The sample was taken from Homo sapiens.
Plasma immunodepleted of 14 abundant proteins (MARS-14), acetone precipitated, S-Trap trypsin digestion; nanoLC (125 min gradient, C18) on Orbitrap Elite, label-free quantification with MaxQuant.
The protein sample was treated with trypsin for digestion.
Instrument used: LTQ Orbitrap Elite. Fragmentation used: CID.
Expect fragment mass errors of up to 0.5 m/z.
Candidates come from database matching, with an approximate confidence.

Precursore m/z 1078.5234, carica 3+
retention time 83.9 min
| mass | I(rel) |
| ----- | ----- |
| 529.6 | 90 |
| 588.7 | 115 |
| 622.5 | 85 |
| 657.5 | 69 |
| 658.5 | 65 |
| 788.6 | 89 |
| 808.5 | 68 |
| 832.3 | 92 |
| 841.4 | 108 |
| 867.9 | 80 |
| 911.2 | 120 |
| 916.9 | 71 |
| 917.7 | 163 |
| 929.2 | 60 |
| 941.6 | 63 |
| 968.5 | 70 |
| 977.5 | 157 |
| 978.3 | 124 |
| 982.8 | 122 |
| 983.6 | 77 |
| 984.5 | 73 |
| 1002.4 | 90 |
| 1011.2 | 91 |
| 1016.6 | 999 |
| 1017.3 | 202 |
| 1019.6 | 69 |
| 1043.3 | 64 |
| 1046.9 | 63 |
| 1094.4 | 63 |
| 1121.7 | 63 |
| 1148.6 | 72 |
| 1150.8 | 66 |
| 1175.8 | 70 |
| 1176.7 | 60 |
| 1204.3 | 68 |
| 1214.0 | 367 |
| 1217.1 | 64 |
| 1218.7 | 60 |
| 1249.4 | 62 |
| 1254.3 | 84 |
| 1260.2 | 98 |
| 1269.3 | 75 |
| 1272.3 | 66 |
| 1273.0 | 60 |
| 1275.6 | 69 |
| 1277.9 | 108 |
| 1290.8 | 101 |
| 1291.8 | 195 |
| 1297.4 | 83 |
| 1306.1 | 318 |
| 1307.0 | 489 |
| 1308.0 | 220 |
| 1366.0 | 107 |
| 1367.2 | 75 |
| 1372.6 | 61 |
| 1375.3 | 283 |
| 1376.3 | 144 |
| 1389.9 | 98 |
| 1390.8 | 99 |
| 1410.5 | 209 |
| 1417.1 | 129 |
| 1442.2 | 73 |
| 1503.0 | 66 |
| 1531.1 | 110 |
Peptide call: ADVQAHGEGQ[Deamidated]EFSITC[Carbamidomethyl]LVDEEEMKKLLR (toss-up, 40%); ADVQAHGEGQEFSITC[Carbamidomethyl]LVDEEEMKKLLR at M+1 (long shot, 15%)
Fragment matches for the leading candidate: 529.6: y4; 588.7: y9++ or y14+++; 622.5: b6; 657.5: y5; 788.6: y6; 808.5: b8; 832.3: y13++; 917.7: y7; 982.8: y16++; 1016.6: y26+++; 1175.8: y9; 1176.7: y9 isotope; 1214.0: y20++; 1269.3: y21-H2O++; 1290.8: y10; 1307.0: y22++; 1375.3: y23++; 1389.9: y11; 1390.8: y11 isotope; 1417.1: b25++; 1503.0: y12